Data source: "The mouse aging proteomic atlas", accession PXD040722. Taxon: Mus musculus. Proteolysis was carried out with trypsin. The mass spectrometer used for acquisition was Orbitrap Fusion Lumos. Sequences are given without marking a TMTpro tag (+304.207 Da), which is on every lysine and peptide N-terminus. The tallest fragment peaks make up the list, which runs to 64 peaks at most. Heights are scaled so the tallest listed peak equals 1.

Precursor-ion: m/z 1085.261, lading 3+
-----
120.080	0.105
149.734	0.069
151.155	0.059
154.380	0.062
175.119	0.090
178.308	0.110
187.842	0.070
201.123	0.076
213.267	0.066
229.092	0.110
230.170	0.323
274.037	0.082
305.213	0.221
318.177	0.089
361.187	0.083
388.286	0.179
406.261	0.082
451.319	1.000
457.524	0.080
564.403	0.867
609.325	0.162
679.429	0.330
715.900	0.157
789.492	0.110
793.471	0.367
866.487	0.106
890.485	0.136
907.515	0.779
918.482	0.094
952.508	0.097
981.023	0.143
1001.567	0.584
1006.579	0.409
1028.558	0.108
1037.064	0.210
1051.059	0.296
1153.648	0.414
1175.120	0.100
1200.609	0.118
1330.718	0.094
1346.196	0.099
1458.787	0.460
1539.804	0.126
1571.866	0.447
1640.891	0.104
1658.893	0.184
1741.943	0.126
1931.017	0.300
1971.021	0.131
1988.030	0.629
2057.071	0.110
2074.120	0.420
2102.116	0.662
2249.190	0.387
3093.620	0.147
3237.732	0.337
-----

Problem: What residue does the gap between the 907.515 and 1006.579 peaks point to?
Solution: The gap comes to 99.064. The residue that fits is valine (V), residue mass 99.068.

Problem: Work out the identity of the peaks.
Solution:
y1: 451.319
y2: 564.403
y5: 907.515
b16: 1988.030
b6: 1001.567
b10: 1458.787
b11: 1571.866
y7: 1153.648
y6: 1006.579
y4: 793.471
y3: 679.429
b15: 1931.017
b17++: 1051.059
tag ion: 305.213
b12: 1658.893
b8++: 609.325
y5-NH3: 890.485
b16-NH3: 1971.021
b13-H2O: 1741.943
b8-NH3: 1200.609
b4: 789.492
int NN: 229.092
imm F: 120.080
b12-H2O: 1640.891
b9: 1330.718
int FVN: 361.187
b1: 406.261
int LS: 201.123

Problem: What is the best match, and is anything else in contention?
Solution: TLNRPDSELQLSTGNGLFVNNDLK (very strong, 99%)

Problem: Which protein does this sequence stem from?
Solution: Alpha-1-antitrypsin 1-1 (Serpina1a, P07758), residues 120 to 143 (shared; other genes: 4).

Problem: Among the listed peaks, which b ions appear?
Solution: b1, b4, b6, b8, b9, b10, b11, b12, b15, b16 and b17.

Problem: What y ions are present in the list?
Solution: y1, y2, y3, y4, y5, y6 and y7.

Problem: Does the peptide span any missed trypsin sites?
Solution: None were missed.